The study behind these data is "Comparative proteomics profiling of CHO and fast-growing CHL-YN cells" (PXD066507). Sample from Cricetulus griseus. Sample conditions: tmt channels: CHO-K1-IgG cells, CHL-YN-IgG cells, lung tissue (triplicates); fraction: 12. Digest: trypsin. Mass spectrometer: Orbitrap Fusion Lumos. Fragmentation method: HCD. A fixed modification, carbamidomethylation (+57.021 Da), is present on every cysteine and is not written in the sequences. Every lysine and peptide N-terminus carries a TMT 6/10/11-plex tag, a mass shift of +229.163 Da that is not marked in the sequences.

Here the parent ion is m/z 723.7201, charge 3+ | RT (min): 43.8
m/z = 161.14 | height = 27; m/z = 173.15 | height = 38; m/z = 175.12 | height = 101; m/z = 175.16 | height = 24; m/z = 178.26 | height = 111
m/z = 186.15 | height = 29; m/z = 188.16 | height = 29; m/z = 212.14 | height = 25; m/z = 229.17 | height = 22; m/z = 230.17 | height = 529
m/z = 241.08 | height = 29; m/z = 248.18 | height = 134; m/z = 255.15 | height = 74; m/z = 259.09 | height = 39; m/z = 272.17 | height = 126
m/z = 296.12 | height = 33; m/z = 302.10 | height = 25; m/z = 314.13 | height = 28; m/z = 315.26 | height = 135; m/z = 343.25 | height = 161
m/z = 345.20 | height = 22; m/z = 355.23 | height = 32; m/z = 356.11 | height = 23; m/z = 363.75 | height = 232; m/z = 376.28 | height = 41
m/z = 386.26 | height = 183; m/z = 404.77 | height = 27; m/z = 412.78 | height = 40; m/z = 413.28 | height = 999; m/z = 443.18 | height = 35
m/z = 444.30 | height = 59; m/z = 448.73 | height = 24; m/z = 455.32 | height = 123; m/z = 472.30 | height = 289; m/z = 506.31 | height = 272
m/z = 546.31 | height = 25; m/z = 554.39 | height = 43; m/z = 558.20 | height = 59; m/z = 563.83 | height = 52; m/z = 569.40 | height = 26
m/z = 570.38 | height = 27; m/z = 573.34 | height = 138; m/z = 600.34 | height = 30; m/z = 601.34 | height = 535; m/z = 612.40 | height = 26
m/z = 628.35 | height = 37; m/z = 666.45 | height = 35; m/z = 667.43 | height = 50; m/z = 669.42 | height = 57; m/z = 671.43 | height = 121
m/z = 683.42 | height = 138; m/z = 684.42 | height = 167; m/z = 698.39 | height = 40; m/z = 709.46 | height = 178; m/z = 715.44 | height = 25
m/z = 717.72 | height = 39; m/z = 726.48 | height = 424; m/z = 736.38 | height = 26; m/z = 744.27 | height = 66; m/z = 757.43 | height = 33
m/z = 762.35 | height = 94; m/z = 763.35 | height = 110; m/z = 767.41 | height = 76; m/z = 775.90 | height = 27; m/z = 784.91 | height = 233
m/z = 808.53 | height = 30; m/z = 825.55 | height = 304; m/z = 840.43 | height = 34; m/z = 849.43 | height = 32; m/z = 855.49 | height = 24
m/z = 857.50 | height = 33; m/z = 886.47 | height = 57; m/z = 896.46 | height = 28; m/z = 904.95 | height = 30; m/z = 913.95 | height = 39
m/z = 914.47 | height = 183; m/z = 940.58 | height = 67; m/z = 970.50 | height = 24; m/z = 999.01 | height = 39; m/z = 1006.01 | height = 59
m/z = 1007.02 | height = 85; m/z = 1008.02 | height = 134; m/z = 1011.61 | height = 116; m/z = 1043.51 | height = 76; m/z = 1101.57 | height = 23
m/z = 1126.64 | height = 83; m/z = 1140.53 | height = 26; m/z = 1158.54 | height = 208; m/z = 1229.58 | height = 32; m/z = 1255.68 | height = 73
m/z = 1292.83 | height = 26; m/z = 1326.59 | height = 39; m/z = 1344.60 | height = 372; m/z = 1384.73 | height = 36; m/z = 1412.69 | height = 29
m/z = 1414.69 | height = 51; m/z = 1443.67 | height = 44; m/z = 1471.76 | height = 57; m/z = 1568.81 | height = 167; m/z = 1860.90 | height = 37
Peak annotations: 175.12 is y1 | 272.17 is y2 | 726.48 is y4 | 363.75 is y4 2+ | 825.55 is y5 | 413.28 is y5 2+ | 940.58 is y6 | 1011.61 is y7 | 506.31 is y7 2+ | 1126.64 is y8 | 563.83 is y8 2+ | 1255.68 is y9 | 628.35 is y9 2+ | 1384.73 is y10 | 1471.76 is y11 | 736.38 is y11 2+ | 1568.81 is y12 | 784.91 is y12 2+ | 849.43 is y13 2+ | 913.95 is y14 2+ | 343.25 is b1 | 472.30 is b2 | 601.34 is b3 | 698.39 is b4 | 914.47 is b6 | 1043.51 is b7 | 1158.54 is b8 | 1229.58 is b9 | 1344.60 is b10 | 1443.67 is b11 | 255.15 is y2-NH3 | 612.40 is y3-NH3 | 709.46 is y4-NH3 | 355.23 is y4-NH3 2+ | 808.53 is y5-NH3 | 404.77 is y5-NH3 2+ | 775.90 is y12-H2O 2+ | 840.43 is y13-H2O 2+ | 904.95 is y14-H2O 2+ | 767.41 is b5-H2O | 896.46 is b6-H2O | 1140.53 is b8-H2O | 1326.59 is b10-H2O | 315.26 is a1 | 444.30 is a2 | 573.34 is a3 | 886.47 is a6 | 717.72 is prec-H2O 3+ | 241.08 is internal EE-H2O | 259.09 is internal EE | 296.12 is internal EPS-H2O | 302.10 is internal DAD | 314.13 is internal EPS | 443.18 is internal EEPS | 455.32 is internal PK | 554.39 is internal VPK | 558.20 is internal PSEED | 230.17 is tag ion
Best candidate: IEEPSEEDADVPKPR
Certainty: high
Not ruled out: none found
Mods: only the fixed ones; Calculated mass: 2168.1367 Da; Precursor error: +0.8 ppm; Explained intensity: 76%; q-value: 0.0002; Neutral mass: 2168.138 Da; Order not shown by the fragments: P12-K13